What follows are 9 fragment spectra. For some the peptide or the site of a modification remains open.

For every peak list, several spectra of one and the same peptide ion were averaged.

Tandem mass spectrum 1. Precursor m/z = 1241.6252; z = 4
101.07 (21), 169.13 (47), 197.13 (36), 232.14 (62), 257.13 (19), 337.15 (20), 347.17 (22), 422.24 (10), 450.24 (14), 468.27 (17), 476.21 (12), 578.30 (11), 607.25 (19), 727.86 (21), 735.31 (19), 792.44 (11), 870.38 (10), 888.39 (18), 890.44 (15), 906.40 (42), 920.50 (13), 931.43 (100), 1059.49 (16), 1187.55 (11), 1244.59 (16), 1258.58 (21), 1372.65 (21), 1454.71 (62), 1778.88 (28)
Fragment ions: 232.14 (y2), 347.17 (y3), 476.21 (y4), 607.25 (y5), 735.31 (y6), 931.43 (y8), 1059.49 (y9), 1187.55 (y10), 1258.58 (y11), 1454.71 (y13), 727.86 (y13(2+)), 1778.88 (y16), 906.40 (b9), 1244.59 (b12), 1372.65 (b13), 888.39 (b9-H2O), 169.13 (int. PV-CO), 197.13 (int. PV), 257.13 (int. QQ), 422.24 (int. PVQP), 101.07 (Imm-Q)
Best candidate: MGTTSTAQQPQIQPVQQPQIQATQQPQIQPVQPVAQQPVQMEN[+0.9840]GR
Estimated confidence: good, 90%
Molecular formula: C210H344N64O71S2
Calculated monoisotopic mass: 4962.4716 Da
Order taken from the database: M1-Q9, P10-I12, P14-Q29, P30-Q32, P33-V34, P38-V39, G44-R45

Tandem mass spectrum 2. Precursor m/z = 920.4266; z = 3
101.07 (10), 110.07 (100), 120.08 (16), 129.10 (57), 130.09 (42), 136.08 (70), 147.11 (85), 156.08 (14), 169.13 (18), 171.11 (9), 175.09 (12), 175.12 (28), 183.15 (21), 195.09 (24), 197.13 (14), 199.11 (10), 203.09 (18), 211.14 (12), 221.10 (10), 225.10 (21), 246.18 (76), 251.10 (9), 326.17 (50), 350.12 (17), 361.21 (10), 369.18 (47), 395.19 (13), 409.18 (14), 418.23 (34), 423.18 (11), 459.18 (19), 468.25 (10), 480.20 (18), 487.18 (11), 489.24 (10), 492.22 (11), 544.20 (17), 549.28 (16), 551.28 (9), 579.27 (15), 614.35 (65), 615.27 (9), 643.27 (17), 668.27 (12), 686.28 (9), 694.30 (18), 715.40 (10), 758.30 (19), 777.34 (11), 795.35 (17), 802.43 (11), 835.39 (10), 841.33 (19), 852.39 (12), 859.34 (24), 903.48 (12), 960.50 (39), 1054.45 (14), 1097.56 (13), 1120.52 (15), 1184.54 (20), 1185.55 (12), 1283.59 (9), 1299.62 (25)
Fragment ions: 147.11 (y1), 246.18 (y2), 361.21 (y3), 418.23 (y4), 614.35 (y6), 715.40 (y7), 802.43 (y8), 903.48 (y9), 960.50 (y10), 1097.56 (y11), 549.28 (y11(2+)), 1299.62 (y13), 203.09 (b2), 350.12 (b3), 487.18 (b4), 544.20 (b5), 643.27 (b6), 758.30 (b7), 859.34 (b8), 129.10 (y1-H2O), 130.09 (y1-NH3), 423.18 (b4-CH4SO), 480.20 (b5-CH4SO), 579.27 (b6-CH4SO), 694.30 (b7-CH4SO), 795.35 (b8-CH4SO), 841.33 (b8-H2O), 1120.52 (b11-CH4SO), 1283.59 (b12-CH4SO), 175.09 (a2), 459.18 (a4), 615.27 (a6), 169.13 (int. PV-CO), 171.11 (int. TP-CO), 183.15 (int. PI-CO), 195.09 (int. HG), 197.13 (int. PV), 199.11 (int. TP), 211.14 (int. PI), 225.10 (int. SH), 326.17 (int. PID), 369.18 (int. PVGD), 409.18 (int. HGVD), 468.25 (int. PVGDV), 489.24 (int. PIDY), 110.07 (Imm-H), 136.08 (Imm-Y)
Best candidate: MAM[+15.9949]HGVDTPIDYLN[+0.9840]SHGTSTPVGDVK
Estimated confidence: fair, 75%
Other contenders: M[+15.9949]AMHGVDTPIDYLN[+0.9840]SHGTSTPVGDVK (speculative, 20%)
Localization is not certain.

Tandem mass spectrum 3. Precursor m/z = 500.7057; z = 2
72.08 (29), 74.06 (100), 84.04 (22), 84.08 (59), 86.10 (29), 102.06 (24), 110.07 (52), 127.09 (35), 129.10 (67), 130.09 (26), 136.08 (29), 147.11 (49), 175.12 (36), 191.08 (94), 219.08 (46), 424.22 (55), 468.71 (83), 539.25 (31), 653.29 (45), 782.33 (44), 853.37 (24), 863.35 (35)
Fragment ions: 147.11 (y1), 424.22 (y4), 539.25 (y5), 653.29 (y6), 782.33 (y7), 853.37 (y8), 219.08 (b2), 129.10 (y1-H2O), 130.09 (y1-NH3), 191.08 (a2), 468.71 (p-CH4SO(2+)), 84.04 (Imm-E-H2O), 84.08 (Imm-K-NH3), 102.06 (Imm-E), 136.08 (Imm-Y)
Best candidate: M[+15.9949]AENN[+0.9840]GGYK
Estimated confidence: firm, 98%
Molecular formula: C40H61N11O17S
Calculated monoisotopic mass: 999.3968 Da
Order taken from the database: G6-Y8

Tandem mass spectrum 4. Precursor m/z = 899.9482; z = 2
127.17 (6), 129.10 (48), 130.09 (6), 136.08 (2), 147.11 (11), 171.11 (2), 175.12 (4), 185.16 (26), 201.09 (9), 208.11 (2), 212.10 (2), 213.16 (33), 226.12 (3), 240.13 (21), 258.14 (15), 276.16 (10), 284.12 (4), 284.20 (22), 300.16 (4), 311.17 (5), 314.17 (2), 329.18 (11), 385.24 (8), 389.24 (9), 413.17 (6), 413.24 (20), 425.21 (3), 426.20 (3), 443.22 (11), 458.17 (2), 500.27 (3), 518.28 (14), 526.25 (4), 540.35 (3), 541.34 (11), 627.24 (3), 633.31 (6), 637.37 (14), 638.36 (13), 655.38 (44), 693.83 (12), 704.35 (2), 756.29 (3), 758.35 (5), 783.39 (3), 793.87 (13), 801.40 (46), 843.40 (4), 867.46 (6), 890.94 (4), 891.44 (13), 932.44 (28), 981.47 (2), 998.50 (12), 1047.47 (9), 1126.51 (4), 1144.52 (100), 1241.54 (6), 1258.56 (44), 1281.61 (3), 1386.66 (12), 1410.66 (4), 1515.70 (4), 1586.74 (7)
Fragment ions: 147.11 (y1), 276.16 (y2), 389.24 (y3), 518.28 (y4), 633.31 (y5), 704.35 (y6), 801.40 (y7), 932.44 (y8), 1047.47 (y9), 1144.52 (y10), 1258.56 (y11), 1386.66 (y12), 693.83 (y12(2+)), 1515.70 (y13), 758.35 (y13(2+)), 1586.74 (y14), 793.87 (y14(2+)), 843.40 (y15(2+)), 213.16 (b2), 284.20 (b3), 413.24 (b4), 541.34 (b5), 655.38 (b6), 867.46 (b8), 998.50 (b9), 1281.61 (b12), 1410.66 (b13), 129.10 (y1-H2O), 130.09 (y1-NH3), 258.14 (y2-H2O), 500.27 (y4-H2O), 783.39 (y7-H2O), 1126.51 (y10-H2O), 1241.54 (y11-NH3), 637.37 (b6-H2O), 638.36 (b6-NH3), 981.47 (b9-NH3), 185.16 (a2), 385.24 (a4), 890.94 (p-H2O(2+)), 891.44 (p-NH3(2+)), 171.11 (int. VA), 201.09 (int. AE), 212.10 (int. NP), 284.12 (int. PAD), 300.16 (int. VAE), 311.17 (int. AEK-H2O), 329.18 (int. AEK), 413.17 (int. PADE), 443.22 (int. AEKN), 458.17 (int. NPDM), 526.25 (int. PADEL), 627.24 (int. PDMPAD)
Best candidate: LVAEKNPDMPADELEK
Estimated confidence: firm, 99%
Molecular formula: C77H127N19O28S
Calculated monoisotopic mass: 1797.8819 Da
Order taken from the database: none

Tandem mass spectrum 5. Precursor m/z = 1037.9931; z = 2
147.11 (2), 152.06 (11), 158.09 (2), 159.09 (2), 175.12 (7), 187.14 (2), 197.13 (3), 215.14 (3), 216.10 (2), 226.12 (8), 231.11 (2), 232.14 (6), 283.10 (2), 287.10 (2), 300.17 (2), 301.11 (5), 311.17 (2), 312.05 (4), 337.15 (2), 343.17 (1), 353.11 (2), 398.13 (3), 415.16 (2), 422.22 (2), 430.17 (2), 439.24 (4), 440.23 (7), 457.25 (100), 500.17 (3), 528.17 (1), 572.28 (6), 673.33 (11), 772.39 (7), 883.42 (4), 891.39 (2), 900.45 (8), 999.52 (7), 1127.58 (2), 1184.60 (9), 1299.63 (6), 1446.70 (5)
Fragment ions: 175.12 (y1), 232.14 (y2), 457.25 (y4), 572.28 (y5), 673.33 (y6), 772.39 (y7), 900.45 (y8), 999.52 (y9), 1127.58 (y10), 1184.60 (y11), 1299.63 (y12), 1446.70 (y13), 215.14 (b2), 891.39 (b8), 158.09 (y1-NH3), 343.17 (y3-NH3), 439.24 (y4-H2O), 440.23 (y4-NH3), 883.42 (y8-NH3), 197.13 (b2-H2O), 311.17 (b3-H2O), 187.14 (a2), 216.10 (int. TN), 226.12 (int. PQ), 287.10 (int. NN[+0.9840]G), 301.11 (int. N[+0.9840]GQ), 415.16 (int. NN[+0.9840]GQ)
Best candidate: LTNN[+0.9840]GQFDGQVQVTDPQGR
Estimated confidence: good, 95%
Molecular formula: C86H135N27O33
Calculated monoisotopic mass: 2073.9716 Da
Order taken from the database: L1-T2, N3-Q6, P16-Q17

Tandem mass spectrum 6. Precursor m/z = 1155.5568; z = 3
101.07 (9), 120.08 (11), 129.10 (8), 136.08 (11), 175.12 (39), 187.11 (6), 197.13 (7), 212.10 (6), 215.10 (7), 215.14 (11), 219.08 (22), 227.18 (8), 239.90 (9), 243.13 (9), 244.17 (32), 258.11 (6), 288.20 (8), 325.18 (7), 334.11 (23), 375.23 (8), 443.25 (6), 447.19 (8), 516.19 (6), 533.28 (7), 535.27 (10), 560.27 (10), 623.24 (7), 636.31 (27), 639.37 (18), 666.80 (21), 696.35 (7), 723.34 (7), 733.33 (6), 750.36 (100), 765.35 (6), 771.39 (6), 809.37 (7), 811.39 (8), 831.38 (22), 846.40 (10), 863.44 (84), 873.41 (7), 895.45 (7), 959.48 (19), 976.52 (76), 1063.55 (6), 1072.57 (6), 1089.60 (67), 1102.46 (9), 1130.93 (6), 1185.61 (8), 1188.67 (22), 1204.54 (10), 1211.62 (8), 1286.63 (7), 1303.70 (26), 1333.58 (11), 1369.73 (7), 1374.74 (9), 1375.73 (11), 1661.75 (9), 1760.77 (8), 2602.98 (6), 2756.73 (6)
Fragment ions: 175.12 (y1), 288.20 (y2), 375.23 (y3), 535.27 (y4), 636.31 (y5), 750.36 (y6), 863.44 (y7), 976.52 (y8), 1089.60 (y9), 1188.67 (y10), 1303.70 (y11), 1374.74 (y12), 959.48 (y17(2+)), 219.08 (b2), 334.11 (b3), 447.19 (b4), 560.27 (b5), 1333.58 (b12), 733.33 (y6-NH3), 1072.57 (y9-NH3), 765.35 (b14-H2O(2+)), 187.11 (int. DV-CO), 197.13 (int. LT-H2O), 215.10 (int. DV), 215.14 (int. LT), 227.18 (int. LL), 243.13 (int. Q[+0.9840]L), 136.08 (Imm-Y), 1375.73 (y12 iso1)
Best candidate: M[+15.9949]ADLLDATHGYQ[+0.9840]LTDVAEEADVLLLNTC[+57.0215]SIR
Estimated confidence: firm, 99%
Molecular formula: C147H238N38O54S2
Calculated monoisotopic mass: 3463.6487 Da
Order taken from the database: M1-A2, D6-Q12, L13-T14, D15-E19

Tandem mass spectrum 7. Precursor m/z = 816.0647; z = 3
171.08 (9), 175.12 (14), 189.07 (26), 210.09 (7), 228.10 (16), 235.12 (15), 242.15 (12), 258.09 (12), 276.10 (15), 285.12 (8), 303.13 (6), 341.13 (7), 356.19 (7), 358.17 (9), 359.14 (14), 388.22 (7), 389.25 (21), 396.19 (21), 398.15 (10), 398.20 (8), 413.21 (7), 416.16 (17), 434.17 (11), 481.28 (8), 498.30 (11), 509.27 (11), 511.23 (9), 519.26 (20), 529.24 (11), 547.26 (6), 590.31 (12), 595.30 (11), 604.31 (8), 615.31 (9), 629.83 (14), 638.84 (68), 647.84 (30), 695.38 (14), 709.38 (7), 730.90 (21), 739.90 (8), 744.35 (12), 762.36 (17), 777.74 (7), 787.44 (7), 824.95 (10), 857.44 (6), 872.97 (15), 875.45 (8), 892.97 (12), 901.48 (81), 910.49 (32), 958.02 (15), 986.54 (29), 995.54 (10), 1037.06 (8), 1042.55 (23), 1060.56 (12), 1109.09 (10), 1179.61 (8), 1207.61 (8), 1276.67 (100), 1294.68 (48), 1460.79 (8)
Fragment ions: 175.12 (y1), 389.25 (y3), 762.36 (y6), 875.45 (y7), 1060.56 (y9), 189.07 (b2), 276.10 (b3), 434.17 (b5), 547.26 (b6), 615.31 (y5-H2O), 857.44 (y7-H2O), 1042.55 (y9-H2O), 258.09 (b3-H2O), 359.14 (b4-H2O), 416.16 (b5-H2O), 529.24 (b6-H2O), 519.26 (a6), 242.15 (int. GIA), 303.13 (int. GSTG), 356.19 (int. NGIA)
Best candidate: MGSTGIGNGIAIPH[+79.9663]GKLEEDTLR
Estimated confidence: good, 90%
Molecular formula: C100H169N30O37PS
Calculated monoisotopic mass: 2445.1723 Da
Order taken from the database: M1-G2, T4-G5, G7-H14, G15-K16, E18-D20, T21-L22

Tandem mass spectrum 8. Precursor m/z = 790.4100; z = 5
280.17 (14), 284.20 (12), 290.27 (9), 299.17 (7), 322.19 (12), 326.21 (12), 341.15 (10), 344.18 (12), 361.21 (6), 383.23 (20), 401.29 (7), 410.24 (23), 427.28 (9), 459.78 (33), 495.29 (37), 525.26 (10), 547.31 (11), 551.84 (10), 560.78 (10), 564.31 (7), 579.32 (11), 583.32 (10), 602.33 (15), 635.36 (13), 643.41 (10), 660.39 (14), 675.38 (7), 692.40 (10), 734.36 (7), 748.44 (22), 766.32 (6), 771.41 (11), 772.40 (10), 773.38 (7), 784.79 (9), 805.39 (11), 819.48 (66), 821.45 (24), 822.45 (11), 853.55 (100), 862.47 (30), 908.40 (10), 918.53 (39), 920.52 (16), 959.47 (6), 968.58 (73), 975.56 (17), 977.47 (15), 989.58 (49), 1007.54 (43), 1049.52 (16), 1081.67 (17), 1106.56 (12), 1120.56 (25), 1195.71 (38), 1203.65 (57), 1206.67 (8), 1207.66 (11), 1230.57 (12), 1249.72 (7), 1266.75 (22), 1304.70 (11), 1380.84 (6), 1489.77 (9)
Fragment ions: 547.31 (y5), 660.39 (y6), 862.47 (y8), 975.56 (y9), 1203.65 (y11), 602.33 (y11(2+)), 1304.70 (y12), 1489.77 (y14), 284.20 (b3), 771.41 (b8), 1049.52 (b10), 1120.56 (b11), 322.19 (y6-NH3(2+)), 341.15 (int. PAGD)
Best candidate: LVAPAGDFFMAVADDTPVTLISAGVGQTPMLAMLDTLAK
Estimated confidence: good, 90%
Molecular formula: C177H287N41O54S3
Calculated monoisotopic mass: 3947.0134 Da
Order taken from the database: L1-A3, P4-F8, F9-M10, V12-V25, G26-Q27, P29-M30, A32-M33, D35-K39

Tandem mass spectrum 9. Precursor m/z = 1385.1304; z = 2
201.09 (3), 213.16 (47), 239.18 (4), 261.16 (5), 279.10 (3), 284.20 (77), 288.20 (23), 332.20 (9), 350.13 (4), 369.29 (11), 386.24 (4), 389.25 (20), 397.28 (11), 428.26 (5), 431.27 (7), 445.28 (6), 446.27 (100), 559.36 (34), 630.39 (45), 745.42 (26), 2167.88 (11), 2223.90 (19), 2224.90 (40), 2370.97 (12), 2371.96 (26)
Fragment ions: 288.20 (y2), 389.25 (y3), 446.27 (y4), 559.36 (y5), 630.39 (y6), 745.42 (y7), 213.16 (b2), 284.20 (b3), 397.28 (b4), 428.26 (y4-H2O), 369.29 (a4), 201.09 (int. AE), 261.16 (int. LF), 279.10 (int. DY), 332.20 (int. ALF), 350.13 (int. DYA), 431.27 (int. VALF)
Best candidate: LVALFGCGDQEDYAEYFCDALGTIR
Estimated confidence: good, 90%
Molecular formula: C123H181N29O40S2
Calculated monoisotopic mass: 2768.2462 Da
Order taken from the database: L1-V2, F5-C18, I24-R25

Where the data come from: The specimen is from Escherichia coli. Tandem mass spectra were obtained by HCD.